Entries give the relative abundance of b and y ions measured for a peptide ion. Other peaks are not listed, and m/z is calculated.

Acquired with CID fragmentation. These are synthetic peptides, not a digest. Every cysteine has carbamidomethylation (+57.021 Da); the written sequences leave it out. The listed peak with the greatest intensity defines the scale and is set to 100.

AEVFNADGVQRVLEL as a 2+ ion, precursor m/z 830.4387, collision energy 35
261.145 3 y_2
300.155 2 b_3
374.229 5 y_3
428.766 1 y_7^2
447.224 1 b_4
457.277 1 y_8^2
473.297 3 y_4
561.267 2 b_5
594.294 11 b_11^2
607.330 1 y_11^2
629.398 15 y_5
632.304 4 b_6
643.828 21 b_12^2
680.865 4 y_12^2
700.370 36 b_13^2
730.399 5 y_13^2
747.331 9 b_7
757.457 23 y_6
764.891 100 b_14^2
804.352 1 b_8
856.525 2 y_7
903.421 8 b_9
913.547 9 y_8
1028.573 8 y_9
1031.479 7 b_10
1099.611 6 y_10
1187.580 11 b_11
1213.654 6 y_11
1286.649 22 b_12
1360.722 3 y_12
1399.733 30 b_13
1459.790 1 y_13
1528.775 1 b_14

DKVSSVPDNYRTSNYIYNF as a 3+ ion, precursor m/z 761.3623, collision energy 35
244.129 1 b_2
259.134 1 b_5^2
280.129 5 y_2
343.198 1 b_3
357.195 1 b_7^2
430.230 1 b_4
443.193 9 y_3
471.730 1 b_9^2
517.262 1 b_5
553.262 1 b_10^2
556.277 6 y_4
589.285 1 y_9^2
616.330 8 b_6
631.312 4 b_11^2
670.817 4 y_10^2
681.836 4 b_12^2
713.383 2 b_7
719.340 4 y_5
725.352 11 b_13^2
782.374 10 b_14^2
785.352 1 y_12^2
828.410 2 b_8
833.878 12 y_13^2
863.905 23 b_15^2
883.413 2 y_14^2
920.415 100 y_7
920.447 100 b_16^2
926.929 1 y_15^2
942.453 1 b_9
970.445 1 y_16^2
1001.979 71 b_17^2
1019.979 2 y_17^2
1021.463 1 y_8
1059.000 54 b_18^2
1105.516 1 b_10
1177.564 1 y_9
1261.617 1 b_11
1340.627 1 y_10
1362.665 1 b_12

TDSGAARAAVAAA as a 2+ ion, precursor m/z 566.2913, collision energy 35
161.092 1 y_2
217.082 1 b_2
232.129 7 y_3
304.114 1 b_3
315.190 1 y_7^2
330.159 1 b_7^2
331.198 6 y_4
350.709 1 y_8^2
361.135 1 b_4
386.227 1 y_9^2
401.196 1 b_9^2
402.235 1 y_5
432.173 2 b_5
450.730 7 b_10^2
458.254 5 y_11^2
473.272 6 y_6
486.249 39 b_11^2
503.210 3 b_6
515.767 1 y_12^2
521.767 100 b_12^2
629.373 2 y_7
659.311 3 b_7
700.410 4 y_8
730.348 3 b_8
771.447 1 y_9
801.385 16 b_9
828.469 2 y_10
900.453 31 b_10
915.501 3 y_11
971.490 17 b_11
1030.528 1 y_12
1042.528 1 b_12

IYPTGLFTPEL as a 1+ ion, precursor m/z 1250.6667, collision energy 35
358.197 3 y_3
374.207 1 b_3
459.245 8 y_4
475.255 1 b_4
532.277 5 b_5
606.313 4 y_5
645.361 11 b_6
719.397 3 y_6
776.419 4 y_7
792.429 29 b_7
877.467 1 y_8
893.477 82 b_8
974.519 100 y_9
990.529 2 b_9
1119.572 15 b_10
1137.583 4 y_10

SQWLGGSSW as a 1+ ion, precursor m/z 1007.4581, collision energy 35
292.129 1 y_2
379.161 1 y_3
402.177 25 b_3
436.183 2 y_4
493.204 15 y_5
515.261 28 b_4
572.283 19 b_5
606.288 53 y_6
629.304 20 b_6
716.336 47 b_7
792.367 100 y_7
803.368 60 b_8
920.426 1 y_8

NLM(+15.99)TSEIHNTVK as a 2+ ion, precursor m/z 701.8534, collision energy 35
228.134 7 b_2
246.181 4 y_2
347.229 7 y_3
356.211 1 y_6^2
375.170 12 b_3
420.732 1 y_7^2
461.272 30 y_4
464.248 1 y_8^2
476.217 7 b_4
514.772 2 y_9^2
563.249 4 b_5
579.266 31 b_10^2
588.290 100 y_10^2
598.331 55 y_5
628.801 3 b_11^2
644.832 32 y_11^2
711.415 24 y_6
805.376 9 b_7
840.457 28 y_7
927.489 49 y_8
942.435 27 b_8
1028.537 86 y_9
1056.478 12 b_9
1157.526 16 b_10
1175.573 35 y_10
1256.594 22 b_11
1288.657 1 y_11

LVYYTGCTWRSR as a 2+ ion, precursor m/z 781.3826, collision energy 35
262.151 17 y_2
376.223 20 b_3
418.252 5 y_3
433.208 3 y_6^2
461.719 16 y_7^2
512.243 16 y_8^2
539.286 45 b_4
593.775 36 y_9^2
604.331 14 y_4
640.334 7 b_5
675.306 100 y_10^2
694.327 7 b_11^2
697.356 7 b_6
705.379 18 y_5
724.841 19 y_11^2
857.386 5 b_7
865.410 4 y_6
922.431 11 y_7
1023.479 12 y_8
1144.513 9 b_9
1186.542 11 y_9
1300.614 18 b_10
1349.606 5 y_10
1387.646 24 b_11

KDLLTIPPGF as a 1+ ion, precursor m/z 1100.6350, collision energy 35
320.160 1 y_3
357.213 3 b_3
417.213 31 y_4
470.297 4 b_4
530.297 1 y_5
571.345 5 b_5
631.345 1 y_6
684.429 100 b_6
744.429 1 y_7
781.482 5 b_7
857.513 1 y_8
878.535 1 b_8
935.556 11 b_9
972.540 1 y_9

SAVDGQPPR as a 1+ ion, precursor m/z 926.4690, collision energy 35
369.224 6 y_3
373.172 1 b_4
497.283 1 y_4
554.305 100 y_5
558.252 1 b_6
669.331 2 y_6
752.357 1 b_8
768.400 1 y_7
839.437 1 y_8

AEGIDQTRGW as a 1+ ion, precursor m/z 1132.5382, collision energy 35
371.193 1 b_4
418.220 1 y_3
486.219 1 b_5
519.267 3 y_4
614.278 2 b_6
647.326 88 y_5
715.326 2 b_7
762.353 7 y_6
871.427 25 b_8
875.437 1 y_7
928.448 6 b_9
932.458 100 y_8
1061.501 1 y_9

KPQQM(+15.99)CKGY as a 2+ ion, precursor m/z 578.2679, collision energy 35
182.081 10 y_1
226.155 9 b_2
239.103 34 y_2
337.635 8 y_5^2
367.198 6 y_3
401.665 6 y_6^2
459.220 15 b_7^2
465.694 14 y_7^2
482.272 37 b_4
487.731 60 b_8^2
514.220 100 y_8^2
789.338 22 b_6
802.322 22 y_6
917.433 17 b_7
930.381 28 y_7
1027.434 13 y_8

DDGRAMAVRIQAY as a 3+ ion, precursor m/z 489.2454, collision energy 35
182.081 23 y_1
231.061 3 b_2
253.118 17 y_2
258.114 1 b_5^2
288.083 1 b_3
323.634 3 b_6^2
359.153 5 b_7^2
381.177 3 y_3
408.687 4 b_8^2
410.737 3 y_7^2
444.184 2 b_4
494.261 1 y_4
511.776 1 y_9^2
515.221 2 b_5
543.280 7 b_10^2
589.827 1 y_10^2
607.309 47 b_11^2
618.338 13 y_11^2
642.828 100 b_12^2
646.261 2 b_6
650.362 4 y_5
675.851 1 y_12^2
717.298 3 b_7
749.430 3 y_6
816.367 1 b_8
820.468 2 y_7
951.508 1 y_8
972.468 1 b_9

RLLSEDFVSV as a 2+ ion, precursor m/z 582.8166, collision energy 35
205.118 34 y_2
270.192 1 b_2
300.179 1 b_5^2
304.187 4 y_3
357.693 1 b_6^2
383.277 4 b_3
431.227 4 b_7^2
451.255 2 y_4
470.309 1 b_4
480.761 32 b_8^2
524.277 75 b_9^2
566.282 2 y_5
599.351 3 b_5
695.325 1 y_6
714.378 5 b_6
782.357 2 y_7
861.446 19 b_7
895.441 1 y_8
960.515 100 b_8
1047.547 7 b_9